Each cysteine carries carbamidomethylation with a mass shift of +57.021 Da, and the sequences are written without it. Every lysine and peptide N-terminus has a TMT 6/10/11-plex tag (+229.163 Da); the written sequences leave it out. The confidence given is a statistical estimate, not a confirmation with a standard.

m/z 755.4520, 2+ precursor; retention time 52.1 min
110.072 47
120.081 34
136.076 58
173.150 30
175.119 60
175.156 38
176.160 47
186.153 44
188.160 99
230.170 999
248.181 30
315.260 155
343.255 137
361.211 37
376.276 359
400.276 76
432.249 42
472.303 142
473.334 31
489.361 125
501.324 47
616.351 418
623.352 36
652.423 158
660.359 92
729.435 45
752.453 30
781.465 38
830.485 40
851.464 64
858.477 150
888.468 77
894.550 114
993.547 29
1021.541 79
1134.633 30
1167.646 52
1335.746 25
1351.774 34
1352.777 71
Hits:
* LGTDLEYLK: secure
Modified residues: only the fixed ones; Calculated monoisotopic mass: 1508.8856 Da; Matched intensity: 74%; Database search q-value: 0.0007; Protein match: UDP-N-acetylglucosamine--peptide N-acetylglucosaminyltransferase 110 kDa subunit (Ogt, Q8CGY8); Position in protein: 983-991; Order not shown by the fragments: none
Assigned peaks: 136.076: imm. Y, 230.170: cleaved tag, 315.260: a1, 343.255: b1, 376.276: y1, 400.276: b2, 473.334: a3, 489.361: y2, 501.324: b3, 616.351: b4, 652.423: y3, 729.435: b5, 781.465: y4, 830.485: a6, 858.477: b6, 894.550: y5, 993.547: a7, 1021.541: b7, 1134.633: b8, 1167.646: y8

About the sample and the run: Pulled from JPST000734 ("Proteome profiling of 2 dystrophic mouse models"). Material from Mus musculus was analysed. Experimental condition: strain: C57BL/6 background; material: tibialis anterior muscle; health: mixed: healthy and Duchenne muscular dystrophy models; multiplexed genotypes: wild type, mdx, mdx52 (3 mice each); fraction: IEF fraction 41. Protease for the digest: trypsin. Instrument and fragmentation method: Q Exactive, HCD.